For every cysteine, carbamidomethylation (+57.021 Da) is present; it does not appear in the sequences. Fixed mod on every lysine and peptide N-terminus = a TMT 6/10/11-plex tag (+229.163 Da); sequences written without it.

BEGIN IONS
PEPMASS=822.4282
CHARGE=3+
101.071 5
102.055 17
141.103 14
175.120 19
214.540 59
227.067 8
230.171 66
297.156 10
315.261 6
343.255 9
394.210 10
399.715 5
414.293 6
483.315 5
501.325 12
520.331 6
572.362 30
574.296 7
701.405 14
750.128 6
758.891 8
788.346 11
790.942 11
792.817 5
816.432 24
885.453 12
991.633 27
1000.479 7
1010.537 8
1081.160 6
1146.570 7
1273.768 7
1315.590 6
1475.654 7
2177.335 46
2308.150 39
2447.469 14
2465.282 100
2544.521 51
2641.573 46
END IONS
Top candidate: GCPEDAAVCAVDKNGSK
Posterior probability: 55%
Alternative assignments: another sequence or form (45%)
Peak identities: prec at 2465.28 | cleaved tag at 230.17 | y5 at 991.63 | prec-H2O³⁺ at 816.43 | immonium E at 102.06 | b5 at 788.35 | y3 at 520.33

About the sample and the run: Taxon: Homo sapiens. Sample details: strain: iPSC line with NKX2-1 GFP and SFTPC tdTomato reporters; material: iPSC-derived alveolar epithelial type 2 cells; genotype: doxycycline-inducible KRAS G12D in AAVS1; extract: whole proteome; tmt mix: doxycycline vs vehicle. The proteins were cleaved with trypsin. What were the spectra measured on? Q Exactive HF-X. Fragments with a clear isotope pattern were recalculated as singly charged ions.